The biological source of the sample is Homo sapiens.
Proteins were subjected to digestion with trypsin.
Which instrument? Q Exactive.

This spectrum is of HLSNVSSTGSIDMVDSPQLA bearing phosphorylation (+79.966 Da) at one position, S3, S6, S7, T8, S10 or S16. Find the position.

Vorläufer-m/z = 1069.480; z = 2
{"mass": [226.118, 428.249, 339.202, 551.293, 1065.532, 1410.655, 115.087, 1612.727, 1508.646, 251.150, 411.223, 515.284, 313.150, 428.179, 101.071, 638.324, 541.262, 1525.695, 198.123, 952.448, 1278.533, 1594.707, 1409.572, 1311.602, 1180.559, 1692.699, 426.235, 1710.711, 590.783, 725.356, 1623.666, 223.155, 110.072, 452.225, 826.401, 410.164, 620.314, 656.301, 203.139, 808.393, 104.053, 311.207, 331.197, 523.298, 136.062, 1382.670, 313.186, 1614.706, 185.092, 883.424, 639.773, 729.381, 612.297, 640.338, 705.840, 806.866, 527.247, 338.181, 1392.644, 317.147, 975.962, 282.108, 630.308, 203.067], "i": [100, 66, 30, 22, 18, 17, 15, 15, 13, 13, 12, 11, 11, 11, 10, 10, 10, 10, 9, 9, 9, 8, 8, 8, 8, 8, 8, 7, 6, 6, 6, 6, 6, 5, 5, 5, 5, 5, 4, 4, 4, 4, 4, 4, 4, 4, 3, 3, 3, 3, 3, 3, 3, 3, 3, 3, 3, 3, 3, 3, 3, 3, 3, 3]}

Agreement with b(8) at 826.401 and b(9) at 883.424 is found for S10 but not for T8. b(7) at 725.356, b(8) at 826.401 and b(9) at 883.424: consistent with S10, not with S7. Agreement with b(6) at 638.324, b(7) at 725.356 and b(8) at 826.401 is found for S10 but not for S6. Modified at S10: HLSNVSSTGS[Phospho]IDMVDSPQLA.

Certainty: 98%
Explained peaks: 203.139 -> y(2), 331.197 -> y(3), 428.249 -> y(4), 515.284 -> y(5), 630.308 -> y(6), 729.381 -> y(7), 251.150 -> b(2), 338.181 -> b(3), 452.225 -> b(4), 551.293 -> b(5), 638.324 -> b(6), 725.356 -> b(7), 826.401 -> b(8), 883.424 -> b(9), 1278.533 -> b(12), 639.773 -> b(12)^2, 1409.572 -> b(13), 1508.646 -> b(14), 1623.666 -> b(15), 1710.711 -> b(16), 313.186 -> y(3)-H2O, 411.223 -> y(4)-NH3, 612.297 -> y(6)-H2O, 620.314 -> b(6)-H2O, 808.393 -> b(8)-H2O, 952.448 -> b(10)-H3PO4, 1065.532 -> b(11)-H3PO4, 1180.559 -> b(12)-H3PO4, 590.783 -> b(12)-H3PO4^2, 1311.602 -> b(13)-H3PO4, 656.301 -> b(13)-H3PO4^2, 1410.655 -> b(14)-H3PO4, 705.840 -> b(14)-H3PO4^2, 1525.695 -> b(15)-H3PO4, 1612.727 -> b(16)-H3PO4, 1692.699 -> b(16)-H2O, 806.866 -> b(16)-H3PO4^2, 975.962 -> b(19)-H3PO4^2, 223.155 -> a(2), 523.298 -> a(5), 185.092 -> int(SP), 198.123 -> int(PQ-CO), 203.067 -> int(DS), 226.118 -> int(PQ), 313.150 -> int(SPQ), 339.202 -> int(PQL), 426.235 -> int(SPQL), 428.179 -> int(DSPQ), 101.071 -> immonium Q, 104.053 -> immonium M, 110.072 -> immonium H